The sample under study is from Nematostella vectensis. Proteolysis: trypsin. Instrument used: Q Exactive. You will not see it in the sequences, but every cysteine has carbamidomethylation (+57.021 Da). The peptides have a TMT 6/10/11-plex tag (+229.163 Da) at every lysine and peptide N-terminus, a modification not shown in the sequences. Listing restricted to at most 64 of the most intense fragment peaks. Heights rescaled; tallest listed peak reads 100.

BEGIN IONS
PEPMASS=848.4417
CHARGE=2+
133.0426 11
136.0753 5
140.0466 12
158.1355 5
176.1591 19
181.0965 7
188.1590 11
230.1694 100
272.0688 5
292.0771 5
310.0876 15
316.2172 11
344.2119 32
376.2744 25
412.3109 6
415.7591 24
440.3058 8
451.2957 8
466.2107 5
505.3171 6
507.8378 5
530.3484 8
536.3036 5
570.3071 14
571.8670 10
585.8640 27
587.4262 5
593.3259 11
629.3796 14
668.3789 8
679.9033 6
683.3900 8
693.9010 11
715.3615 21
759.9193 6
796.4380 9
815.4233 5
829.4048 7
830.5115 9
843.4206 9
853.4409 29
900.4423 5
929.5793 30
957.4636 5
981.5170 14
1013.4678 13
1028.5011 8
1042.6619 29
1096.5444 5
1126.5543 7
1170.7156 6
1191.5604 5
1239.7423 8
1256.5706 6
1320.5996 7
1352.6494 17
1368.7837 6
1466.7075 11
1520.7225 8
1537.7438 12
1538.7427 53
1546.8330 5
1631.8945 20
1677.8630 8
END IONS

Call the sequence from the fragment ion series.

The precursor sits at m/z 848.4417 with charge 2+, so the neutral mass is 1694.869 Da.

y ladder (C-terminus first), start = water + proton (19.018):
y1 376.2744: +357.2566 = K(+229.16)
y2 505.3171: +129.0427 = E
y3 668.3789: +163.0618 = Y
y ion 796.4380: +128.0591 = a mass that would fit Q, or A + G
y ion 981.5170: +185.0790 = a mass that would fit A + N, or G + Q
y ion 1096.5444: +115.0274 = D
y ion 1256.5706: +160.0262 = C(+57.02)
Going from the last y ion to the whole peptide (MH+): 439.31 = a mass that would fit L/I + P, after taking off the terminal +229.16

Beginning at a proton (1.007), read the b ions from the N-terminus:
b2 440.3058: +439.2985 = a mass that would fit L/I + P, after taking off the terminal +229.16
b4 715.3615: +275.0557 = a mass that would fit C(+57.02) + D
b5 829.4048: +114.0433 = N
b6 900.4423: +71.0375 = A
b7 957.4636: +57.0213 = G
b8 1028.5011: +71.0375 = A
b9 1191.5604: +163.0593 = Y
b10 1320.5996: +129.0392 = E
From the final b ion to the whole peptide (MH+ minus water): 357.27 = K(+229.16)

From these steps alone: {439.2985}CDNAGAYEK.

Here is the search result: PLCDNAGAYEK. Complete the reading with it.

[TMT6plex]-PL weighs 439.300, for the gap of 439.2985.
Its calculated mass is 1694.870 Da, and the precursor gives 1694.869.

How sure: 0.99
Fragment matches:
- 376.2744: y1
- 505.3171: y2
- 668.3789: y3
- 796.4380: y5
- 981.5170: y7
- 1096.5444: y8
- 1256.5706: y9
- 440.3058: b2
- 715.3615: b4
- 829.4048: b5
- 900.4423: b6
- 957.4636: b7
- 1028.5011: b8
- 1191.5604: b9
- 1320.5996: b10
- 412.3109: a2
- 133.0426: imm(C(cam))
- 136.0753: imm(Y)
- 230.1694: cleaved tag